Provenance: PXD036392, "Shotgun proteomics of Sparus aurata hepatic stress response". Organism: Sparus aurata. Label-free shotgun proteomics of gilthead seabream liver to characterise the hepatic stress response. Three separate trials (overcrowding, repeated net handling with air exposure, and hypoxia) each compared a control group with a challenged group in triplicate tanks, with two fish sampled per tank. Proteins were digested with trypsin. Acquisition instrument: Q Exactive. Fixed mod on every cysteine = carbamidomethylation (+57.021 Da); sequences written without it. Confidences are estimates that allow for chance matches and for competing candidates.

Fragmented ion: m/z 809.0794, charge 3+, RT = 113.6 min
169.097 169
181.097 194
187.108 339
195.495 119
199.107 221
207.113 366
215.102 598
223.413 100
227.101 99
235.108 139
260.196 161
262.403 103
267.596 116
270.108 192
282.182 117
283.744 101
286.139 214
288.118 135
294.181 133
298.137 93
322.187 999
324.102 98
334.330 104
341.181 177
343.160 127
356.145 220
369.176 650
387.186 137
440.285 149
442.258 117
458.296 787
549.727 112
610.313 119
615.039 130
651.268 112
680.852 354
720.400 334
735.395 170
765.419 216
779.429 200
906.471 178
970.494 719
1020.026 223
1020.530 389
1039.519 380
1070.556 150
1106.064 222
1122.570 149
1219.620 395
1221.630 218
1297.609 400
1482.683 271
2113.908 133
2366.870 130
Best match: VDATVENEVASRFEVTGYPTLK, 90%
Mods: none; Monoisotopic mass: 2424.2173 Da; Precursor error: -0.4 ppm; Explained intensity: 42%; Order taken from the database: V1-D2, E6-V15, T16-Y18, P19-T20, L21-K22
Assignments: {"187.11": "a2+", "215.10": "b2+", "260.20": "y2+", "270.11": "internal DAT-H2O", "286.14": "b3+", "288.12": "internal DAT", "343.16": "internal VEN", "369.18": "b4-H2O+", "387.19": "b4+", "440.29": "y4-H2O+", "458.30": "y4+", "779.43": "y7+", "970.49": "y17++", "1020.03": "y18++", "1020.53": "y18++ M+1", "1070.56": "y19++", "1106.06": "y20++"}